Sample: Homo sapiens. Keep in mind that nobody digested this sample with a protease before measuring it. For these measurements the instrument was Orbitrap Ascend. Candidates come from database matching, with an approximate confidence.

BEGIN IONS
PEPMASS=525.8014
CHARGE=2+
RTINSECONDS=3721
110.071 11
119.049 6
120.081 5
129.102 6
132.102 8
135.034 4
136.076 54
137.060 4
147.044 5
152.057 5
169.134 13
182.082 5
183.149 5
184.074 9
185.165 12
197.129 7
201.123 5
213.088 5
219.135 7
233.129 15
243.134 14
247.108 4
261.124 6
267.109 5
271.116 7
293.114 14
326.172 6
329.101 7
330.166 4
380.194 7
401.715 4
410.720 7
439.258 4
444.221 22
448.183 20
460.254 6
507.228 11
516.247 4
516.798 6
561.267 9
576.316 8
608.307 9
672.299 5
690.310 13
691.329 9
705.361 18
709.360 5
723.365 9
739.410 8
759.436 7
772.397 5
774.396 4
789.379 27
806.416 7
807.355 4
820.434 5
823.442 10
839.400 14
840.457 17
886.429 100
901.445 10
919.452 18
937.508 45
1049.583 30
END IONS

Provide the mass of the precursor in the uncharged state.
A neutral mass of 1049.588 Da follows from (m/z − 1.00728) × 2.

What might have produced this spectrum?
LPTSVQGHVL
Reliability: confident, 99%
Also possible: none found

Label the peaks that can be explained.
110.071 [immonium H], 132.102 [y1], 183.149 [a2], 401.715 [b8-H2O++], 410.720 [b8++], 460.254 [b9++], 516.798 [precursor-H2O++], 739.410 [y7], 820.434 [b8], 840.457 [y8], 937.508 [y9]
Looks chimeric with: YPVEIHEY, 2+, precursor 525.25. Ions: 182.082 [y1], 261.124 [b2], 448.183 [y3], 561.267 [y4], 690.310 [y5], 789.379 [y6], 886.429 [y7]